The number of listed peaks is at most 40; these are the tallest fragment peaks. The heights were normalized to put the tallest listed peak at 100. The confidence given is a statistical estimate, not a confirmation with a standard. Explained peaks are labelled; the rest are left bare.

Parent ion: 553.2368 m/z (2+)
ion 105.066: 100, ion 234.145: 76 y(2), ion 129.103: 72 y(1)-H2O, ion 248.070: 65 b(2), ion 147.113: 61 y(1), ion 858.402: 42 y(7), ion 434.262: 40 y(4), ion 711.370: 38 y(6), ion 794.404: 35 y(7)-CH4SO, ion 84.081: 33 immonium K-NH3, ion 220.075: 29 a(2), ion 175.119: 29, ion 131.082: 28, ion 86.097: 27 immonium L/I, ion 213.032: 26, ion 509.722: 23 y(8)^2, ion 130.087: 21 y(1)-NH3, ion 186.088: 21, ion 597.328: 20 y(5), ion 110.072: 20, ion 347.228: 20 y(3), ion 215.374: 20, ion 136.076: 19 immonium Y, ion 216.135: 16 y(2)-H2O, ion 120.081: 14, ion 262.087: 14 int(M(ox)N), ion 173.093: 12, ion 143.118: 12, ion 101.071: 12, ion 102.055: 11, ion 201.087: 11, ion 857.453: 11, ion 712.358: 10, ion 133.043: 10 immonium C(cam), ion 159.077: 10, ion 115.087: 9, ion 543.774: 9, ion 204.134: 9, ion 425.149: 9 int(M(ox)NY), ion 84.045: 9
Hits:
#1 SC(cam)M(ox)NYSLSK (prob. 99%)
Modifications: carbamidomethylation on C2 and oxidation on M3
Elemental formula: C44H72N12O17S2
Theoretical neutral mass: 1104.4580 Da
Bond coverage: 8 of 8
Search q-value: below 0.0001
Organism: Ectocarpus siliculosus

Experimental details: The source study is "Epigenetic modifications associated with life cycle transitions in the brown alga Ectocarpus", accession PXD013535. The sample was sourced from Ectocarpus siliculosus. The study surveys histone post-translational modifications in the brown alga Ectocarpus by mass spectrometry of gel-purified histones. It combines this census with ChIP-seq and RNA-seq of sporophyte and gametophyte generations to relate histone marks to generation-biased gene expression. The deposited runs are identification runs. Recorded for this sample: strain: Ec32; material: histones from isolated nuclei; extract: acid-extracted histones, SDS-PAGE gel band, protease digest. Proteins were proteolysed with trypsin. Peptides were fragmented with HCD and the spectra were recorded on Q Exactive HF-X.